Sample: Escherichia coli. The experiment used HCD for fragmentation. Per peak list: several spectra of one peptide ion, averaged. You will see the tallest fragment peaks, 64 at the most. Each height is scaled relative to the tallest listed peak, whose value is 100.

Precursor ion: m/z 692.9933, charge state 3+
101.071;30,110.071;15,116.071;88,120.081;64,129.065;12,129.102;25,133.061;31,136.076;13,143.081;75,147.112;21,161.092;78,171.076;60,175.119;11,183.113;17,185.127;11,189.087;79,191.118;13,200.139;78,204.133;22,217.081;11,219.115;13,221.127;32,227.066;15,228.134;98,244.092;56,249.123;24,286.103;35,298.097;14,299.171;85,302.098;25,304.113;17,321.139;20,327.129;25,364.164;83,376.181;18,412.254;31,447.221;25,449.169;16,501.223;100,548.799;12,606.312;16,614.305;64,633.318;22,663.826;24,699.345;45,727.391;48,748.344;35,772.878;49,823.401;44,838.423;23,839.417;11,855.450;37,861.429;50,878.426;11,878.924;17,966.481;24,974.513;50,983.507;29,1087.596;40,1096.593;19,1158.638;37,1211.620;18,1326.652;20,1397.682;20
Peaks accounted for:
y1 +K	147.11
y2 +G	204.13
y3 +C[Carbamidomethyl]	364.16
y4 +H	501.22
y5 +L	614.31
y6 +L	727.39
y7 +Q	855.45
y8 +Q	983.51
y9 +L	1096.59
y9^2+	548.80
y10 +D	1211.62
y10^2+	606.31
y11 +D	1326.65
y11^2+	663.83
y12 +A	1397.68
y12^2+	699.35
y13^2+ +F	772.88
y14^2+ +T	823.40
b2 +ST	189.09
b3 +D	304.11
y1-H2O	129.10
y7-NH3	838.42
y8-NH3	966.48
y15-H2O^2+	878.43
y15-NH3^2+	878.92
b2-H2O	171.08
b3-H2O	286.10
a2	161.09
int. FA-CO	191.12
int. TD	217.08
int. FA	219.12
int. TF-CO	221.13
int. DQ	244.09
int. TF	249.12
int. HC[Carbamidomethyl]	298.10
int. ADD	302.10
int. FADD	449.17
imm. Q	101.07
imm. H	110.07
imm. F	120.08
y7-NH3 M+1	839.42
Ranked matches: {"STDQTFADDLQQLLHC[Carbamidomethyl]GK": "99%"}
Modifications: carbamidomethylation on C16 | Chemical formula: C87H137N25O32S | Monoisotopic mass: 2075.9582 Da | Residues whose order the peaks leave open: S1-T2